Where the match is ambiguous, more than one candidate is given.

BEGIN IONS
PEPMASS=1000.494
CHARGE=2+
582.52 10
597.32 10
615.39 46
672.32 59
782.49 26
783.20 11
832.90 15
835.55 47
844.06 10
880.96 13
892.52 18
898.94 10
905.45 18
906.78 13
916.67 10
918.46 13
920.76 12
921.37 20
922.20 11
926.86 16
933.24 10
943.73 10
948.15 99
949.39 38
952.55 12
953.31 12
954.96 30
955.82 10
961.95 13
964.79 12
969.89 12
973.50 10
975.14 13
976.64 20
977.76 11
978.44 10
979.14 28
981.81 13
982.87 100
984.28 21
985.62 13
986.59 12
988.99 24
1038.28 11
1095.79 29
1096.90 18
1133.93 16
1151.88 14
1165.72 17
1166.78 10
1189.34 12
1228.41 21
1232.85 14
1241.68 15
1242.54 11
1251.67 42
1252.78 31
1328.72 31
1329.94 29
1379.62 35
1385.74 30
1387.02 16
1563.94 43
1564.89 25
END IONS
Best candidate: FGMTPSKGVLFYGPPGC[+57.0215]GK, 0.99
Modifications: carbamidomethylation on C17 | Calculated mass: 1998.9696 Da | Matched intensity: 34% | Observed mass: 1998.973 Da | Stretches of unproven order: F1-T4, P5-S6, G8-V9, L10-F11, P14-K19
Fragment assignments: y7+ (672.32); y8+ (835.55); y6+ (615.39); y15+ (1563.94); y12+ (1251.67); y13+ (1379.62); y12+ isotope (1252.78); b12+ (1328.72); b13+ (1385.74); y15++ (782.49); y15+ isotope (1564.89); b9+ (905.45); b11+ (1165.72); b11+ isotope (1166.78); y6-H2O+ (597.32)

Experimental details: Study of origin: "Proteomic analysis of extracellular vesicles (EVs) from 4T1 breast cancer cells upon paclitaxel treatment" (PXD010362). The sample derives from Mus musculus. Sample details: strain: 4T1; material: extracellular vesicles; treatment: paclitaxel; time: 72 h; medium: EV-depleted medium with 5% FBS. Instrument used: LTQ Orbitrap Elite. Fragment masses are of low resolution, good to about 0.5 m/z.